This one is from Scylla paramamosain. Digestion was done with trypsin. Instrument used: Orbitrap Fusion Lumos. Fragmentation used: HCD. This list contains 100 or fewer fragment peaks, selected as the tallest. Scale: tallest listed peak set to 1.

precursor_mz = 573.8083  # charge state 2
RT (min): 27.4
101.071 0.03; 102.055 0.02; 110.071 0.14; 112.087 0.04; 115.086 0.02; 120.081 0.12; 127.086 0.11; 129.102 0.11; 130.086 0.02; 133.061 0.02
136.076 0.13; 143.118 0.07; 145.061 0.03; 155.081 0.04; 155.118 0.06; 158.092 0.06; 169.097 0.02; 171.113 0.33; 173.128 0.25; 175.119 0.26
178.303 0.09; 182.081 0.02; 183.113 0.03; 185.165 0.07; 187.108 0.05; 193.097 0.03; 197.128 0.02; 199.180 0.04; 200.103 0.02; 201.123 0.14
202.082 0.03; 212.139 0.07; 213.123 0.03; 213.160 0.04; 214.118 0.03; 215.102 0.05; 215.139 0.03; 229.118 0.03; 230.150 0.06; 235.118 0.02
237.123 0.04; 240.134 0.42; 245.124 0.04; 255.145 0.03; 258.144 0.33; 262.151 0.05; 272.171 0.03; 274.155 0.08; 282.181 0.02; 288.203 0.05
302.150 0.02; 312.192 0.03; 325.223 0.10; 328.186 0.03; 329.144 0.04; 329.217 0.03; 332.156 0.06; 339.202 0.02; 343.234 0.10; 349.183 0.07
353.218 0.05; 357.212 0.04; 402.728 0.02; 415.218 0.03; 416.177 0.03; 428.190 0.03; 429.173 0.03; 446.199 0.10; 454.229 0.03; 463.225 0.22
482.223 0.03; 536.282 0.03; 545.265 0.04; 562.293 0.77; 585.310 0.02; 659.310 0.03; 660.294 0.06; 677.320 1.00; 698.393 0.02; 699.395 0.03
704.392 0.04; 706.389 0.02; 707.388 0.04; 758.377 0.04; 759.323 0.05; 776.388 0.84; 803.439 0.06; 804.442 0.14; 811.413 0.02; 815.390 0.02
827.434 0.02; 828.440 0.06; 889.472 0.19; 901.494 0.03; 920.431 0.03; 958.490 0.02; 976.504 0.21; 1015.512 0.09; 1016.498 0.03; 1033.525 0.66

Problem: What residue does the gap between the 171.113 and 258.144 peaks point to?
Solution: Difference 87.031, in line with serine (S) (residue mass 87.032).

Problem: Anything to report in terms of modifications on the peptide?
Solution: The answer is no.

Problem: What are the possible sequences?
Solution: IGSLVDVNSSR
Reliability: 99%

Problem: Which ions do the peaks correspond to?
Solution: y1 at 175.119 | y2 at 262.151 | y3 at 349.183 | y4 at 463.225 | y5 at 562.293 | y6 at 677.320 | y7 at 776.388 | y8 at 889.472 | y9 at 976.504 | y10 at 1033.525 | b2 at 171.113 | b3 at 258.144 | y1-17 at 158.092 | y2-17 at 245.124 | y3-17 at 332.156 | y4-17 at 446.199 | y5-17 at 545.265 | y6-18 at 659.310 | y6-17 at 660.294 | y7-18 at 758.377 | y9-18 at 958.490 | y10-18 at 1015.512 | y10-17 at 1016.498 | b3-18 at 240.134 | b4-18 at 353.218 | a2 at 143.118 | a3 at 230.150 | internal GS at 145.061 | internal SL-28 at 173.128 | internal SL-18 at 183.113 | internal LV-28 at 185.165 | internal VD-28 at 187.108 | internal SL at 201.123 | internal NS at 202.082 | internal LV at 213.160 | internal VN at 214.118 | internal VD at 215.102 | internal LVD at 328.186 | internal DVN at 329.144 | internal GSLV at 357.212 | internal SLVD at 415.218 | internal DVNS at 416.177 | immonium R-17 at 112.087

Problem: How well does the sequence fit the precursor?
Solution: The theoretical m/z is 573.8093, which gives an error of -1.7 ppm.

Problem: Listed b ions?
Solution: b2 and b3.